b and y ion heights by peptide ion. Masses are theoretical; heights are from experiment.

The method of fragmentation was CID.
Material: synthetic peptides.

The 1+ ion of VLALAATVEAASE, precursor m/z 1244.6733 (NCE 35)
468.318	3	b5
539.355	6	b6
640.403	6	b7
706.325	4	y7
739.471	18	b8
777.362	3	y8
848.400	1	y9
868.514	24	b9
939.551	61	b10
1010.588	100	b11
1032.521	3	y11
1097.620	81	b12
1145.605	5	y12

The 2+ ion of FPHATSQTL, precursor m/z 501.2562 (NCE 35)
233.150	51	y2
245.128	2	b2
382.187	9	b3
385.185	4	b7^2+
427.722	13	y8^2+
435.709	100	b8^2+
448.240	9	y4
453.224	9	b4
549.288	7	y5
554.272	20	b5
620.325	4	y6
641.304	9	b6
757.384	4	y7
769.363	80	b7
854.437	4	y8
870.410	42	b8

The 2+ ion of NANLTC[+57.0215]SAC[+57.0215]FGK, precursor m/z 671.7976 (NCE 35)
204.134	5	y2
300.130	11	b3
351.203	16	y3
413.214	24	b4
511.233	27	y4
514.262	13	b5
522.236	3	y9^2+
579.258	31	y10^2+
582.270	11	y5
614.776	11	y11^2+
761.325	3	b7
829.333	56	y7
832.362	7	b8
930.381	100	y8
992.392	7	b9
1043.465	30	y9
1139.461	10	b10
1157.508	28	y10
1196.482	2	b11